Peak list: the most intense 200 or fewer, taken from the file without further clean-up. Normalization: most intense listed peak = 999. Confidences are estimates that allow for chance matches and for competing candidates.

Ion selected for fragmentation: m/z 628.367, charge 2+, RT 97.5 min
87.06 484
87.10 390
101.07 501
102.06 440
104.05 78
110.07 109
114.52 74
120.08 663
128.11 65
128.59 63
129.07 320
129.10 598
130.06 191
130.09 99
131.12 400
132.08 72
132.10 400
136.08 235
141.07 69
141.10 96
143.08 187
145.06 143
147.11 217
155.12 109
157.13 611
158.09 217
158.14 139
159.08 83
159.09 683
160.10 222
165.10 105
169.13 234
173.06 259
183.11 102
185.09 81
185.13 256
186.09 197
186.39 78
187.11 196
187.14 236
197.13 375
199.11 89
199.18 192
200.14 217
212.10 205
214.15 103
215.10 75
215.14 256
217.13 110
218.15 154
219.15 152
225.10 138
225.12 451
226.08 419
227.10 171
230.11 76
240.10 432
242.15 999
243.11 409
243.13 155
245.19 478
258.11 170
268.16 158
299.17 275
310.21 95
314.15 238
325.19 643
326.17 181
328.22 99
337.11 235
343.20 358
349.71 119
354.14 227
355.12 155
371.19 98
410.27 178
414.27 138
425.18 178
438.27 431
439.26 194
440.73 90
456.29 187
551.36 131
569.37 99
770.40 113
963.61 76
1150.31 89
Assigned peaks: [(132.10, "y1"), (245.19, "y2"), (242.15, "b2"), (343.20, "b3"), (456.29, "b4"), (569.37, "b5"), (225.12, "b2-17"), (325.19, "b3-18"), (326.17, "b3-17"), (438.27, "b4-18"), (439.26, "b4-17"), (551.36, "b5-18"), (214.15, "a2"), (299.17, "NAI internal"), (310.21, "TIL-18 internal"), (314.15, "QNA internal"), (328.22, "TIL internal"), (371.19, "LEQ internal"), (87.06, "imm N"), (101.07, "imm Q"), (102.06, "imm E")]
Proposed sequence: IQTILEQNAIL 99%
Mods: none
Elemental formula: C56H98N14O18
Calculated mass: 1254.7184 Da
Matched intensity: 34%
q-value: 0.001
Protein match: Uridine kinase (udk, A0A0B6AIM7)
Residues: 201-211

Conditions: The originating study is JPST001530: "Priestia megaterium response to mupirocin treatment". organism=Priestia megaterium NBRC 15308 = ATCC 14581. Sample details: strain: NBRC 15308 (ATCC 14581). Digestion protease: trypsin. What were the spectra measured on? Q Exactive.